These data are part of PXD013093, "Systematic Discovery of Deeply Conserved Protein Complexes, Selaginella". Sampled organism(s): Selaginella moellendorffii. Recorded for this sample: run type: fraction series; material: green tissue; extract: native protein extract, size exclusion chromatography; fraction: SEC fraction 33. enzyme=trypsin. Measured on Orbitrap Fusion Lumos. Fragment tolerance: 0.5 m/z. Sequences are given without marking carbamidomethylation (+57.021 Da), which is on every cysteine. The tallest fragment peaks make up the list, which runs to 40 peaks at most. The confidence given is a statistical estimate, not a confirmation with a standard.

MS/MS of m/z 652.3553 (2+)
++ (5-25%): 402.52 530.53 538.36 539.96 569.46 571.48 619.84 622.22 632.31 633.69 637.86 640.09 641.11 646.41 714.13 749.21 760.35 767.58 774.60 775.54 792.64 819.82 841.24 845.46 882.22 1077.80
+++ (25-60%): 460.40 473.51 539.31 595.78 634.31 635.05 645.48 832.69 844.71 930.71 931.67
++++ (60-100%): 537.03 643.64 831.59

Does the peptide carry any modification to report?
Yes, it carries oxidation on M3.

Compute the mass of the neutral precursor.
1302.696 Da, found by subtracting 1.00728 from the m/z and multiplying the difference by 2.

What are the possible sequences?
#1 LLM(ox)VGEGSVINR: very high, 99%

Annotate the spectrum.
643.64 -> precursor-H2O++, 831.59 -> y8, 832.69 -> y8 13C, 645.48 -> y6, 930.71 -> y9, 473.51 -> b4, 931.67 -> y9 13C, 402.52 -> y3, 530.53 -> b5, 1077.80 -> y10, 646.41 -> y6 13C, 774.60 -> y7, 571.48 -> y5-NH3

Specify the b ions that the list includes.
b4 and b5.